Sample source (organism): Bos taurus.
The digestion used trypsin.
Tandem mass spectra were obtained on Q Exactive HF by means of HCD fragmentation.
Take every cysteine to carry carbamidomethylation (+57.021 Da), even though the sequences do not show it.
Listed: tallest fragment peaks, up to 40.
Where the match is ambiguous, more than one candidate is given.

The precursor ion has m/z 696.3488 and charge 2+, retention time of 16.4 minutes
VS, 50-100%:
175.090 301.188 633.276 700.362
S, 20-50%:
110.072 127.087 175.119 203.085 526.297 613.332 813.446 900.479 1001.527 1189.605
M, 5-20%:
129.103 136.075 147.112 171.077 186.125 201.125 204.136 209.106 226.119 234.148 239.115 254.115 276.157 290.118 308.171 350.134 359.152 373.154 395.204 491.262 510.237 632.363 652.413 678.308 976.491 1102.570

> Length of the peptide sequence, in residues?
14 residues long.

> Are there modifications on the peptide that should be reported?
The answer is no.

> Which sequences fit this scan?
#1 AMSTTSISSPQPGK, 99%

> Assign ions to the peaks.
129.103	y1-18
147.112	y1
175.090	a2
186.125	y2-18
201.125	internal SI
203.085	b2
204.136	y2
226.119	internal PQ
290.118	b3
301.188	y3
373.154	b4-18
526.297	y5
613.332	y6
700.362	y7
813.446	y8
900.479	y9
1001.527	y10
1102.570	y11
1189.605	y12

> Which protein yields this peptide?
Drebrin-like protein (DBNL, A6H7G2), residues 264 to 277.

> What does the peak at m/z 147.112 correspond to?
m/z 147.112 is labelled y1, which refers to the last residue (K), charge 1+.

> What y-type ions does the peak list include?
y1, y2, y3, y5, y6, y7, y8, y9, y10, y11 and y12.

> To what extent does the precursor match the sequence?
By calculation the m/z is 696.3454, which means an error of +4.9 ppm.